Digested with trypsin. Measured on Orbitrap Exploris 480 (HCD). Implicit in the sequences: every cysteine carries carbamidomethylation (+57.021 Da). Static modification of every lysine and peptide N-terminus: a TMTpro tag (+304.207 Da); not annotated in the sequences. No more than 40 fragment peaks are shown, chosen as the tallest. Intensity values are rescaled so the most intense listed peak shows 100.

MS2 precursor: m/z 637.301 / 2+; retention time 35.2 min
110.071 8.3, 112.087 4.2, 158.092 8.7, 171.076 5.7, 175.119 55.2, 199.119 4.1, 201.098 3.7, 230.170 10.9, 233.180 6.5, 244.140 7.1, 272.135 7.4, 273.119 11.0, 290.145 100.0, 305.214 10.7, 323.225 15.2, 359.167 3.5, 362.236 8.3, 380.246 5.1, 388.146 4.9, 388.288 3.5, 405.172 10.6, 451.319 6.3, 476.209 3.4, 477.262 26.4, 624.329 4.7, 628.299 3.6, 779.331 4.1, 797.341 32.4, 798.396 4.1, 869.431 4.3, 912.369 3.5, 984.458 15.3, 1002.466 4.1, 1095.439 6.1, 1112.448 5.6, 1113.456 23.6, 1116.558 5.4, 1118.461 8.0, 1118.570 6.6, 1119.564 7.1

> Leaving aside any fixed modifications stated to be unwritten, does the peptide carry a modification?
Yes, this peptide carries deamidation on N7 and deamidation on N8.

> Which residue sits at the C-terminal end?
Arginine, written R.

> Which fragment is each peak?
112.09 (imm R-NH3), 158.09 (y1-NH3), 175.12 (y1), 272.14 (y2-H2O), 273.12 (y2-NH3), 290.15 (y2), 305.21 (tag ion), 362.24 (b1), 388.15 (y3-NH3), 405.17 (y3), 476.21 (y4), 477.26 (b2), 624.33 (b3), 628.30 (parent-H2O²⁺), 779.33 (y7-H2O), 797.34 (y7), 798.40 (b5), 869.43 (b6), 912.37 (y8), 984.46 (b7)

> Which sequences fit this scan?
GDFSSAN[+0.9840]N[+0.9840]R (0.99)

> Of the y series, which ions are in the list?
y1, y2, y3, y4, y7 and y8.